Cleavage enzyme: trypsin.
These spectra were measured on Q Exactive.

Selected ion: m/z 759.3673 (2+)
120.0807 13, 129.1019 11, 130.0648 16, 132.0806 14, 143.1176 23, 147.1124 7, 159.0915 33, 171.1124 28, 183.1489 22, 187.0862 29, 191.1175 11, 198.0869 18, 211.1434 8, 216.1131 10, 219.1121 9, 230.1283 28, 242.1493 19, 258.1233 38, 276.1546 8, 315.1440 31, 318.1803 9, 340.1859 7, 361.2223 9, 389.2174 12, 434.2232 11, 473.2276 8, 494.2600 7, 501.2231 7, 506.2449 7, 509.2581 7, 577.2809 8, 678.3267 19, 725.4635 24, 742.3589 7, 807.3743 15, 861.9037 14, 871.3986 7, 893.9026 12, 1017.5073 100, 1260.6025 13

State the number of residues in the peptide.
13 residues in total.

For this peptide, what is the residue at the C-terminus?
Lysine, written K.

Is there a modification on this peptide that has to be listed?
None.

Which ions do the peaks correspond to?
147.1124 [y1 +K], 276.1546 [y2 +E], 506.2449 [y4 +TE], 577.2809 [y5 +A], 678.3267 [y6 +T], 807.3743 [y7 +E], 1017.5073 [y9 +PI], 509.2581 [y9^2], 1260.6025 [y11 +GW], 258.1233 [b2 +AW], 315.1440 [b3 +G], 501.2231 [b4 +W], 129.1019 [y1-H2O], 230.1283 [a2], 473.2276 [a4], 183.1489 [internal PI-CO], 211.1434 [internal PI], 340.1859 [internal PIE], 159.0915 [immonium W]

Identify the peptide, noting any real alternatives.
#1 AWGWPIETATEEK (0.99)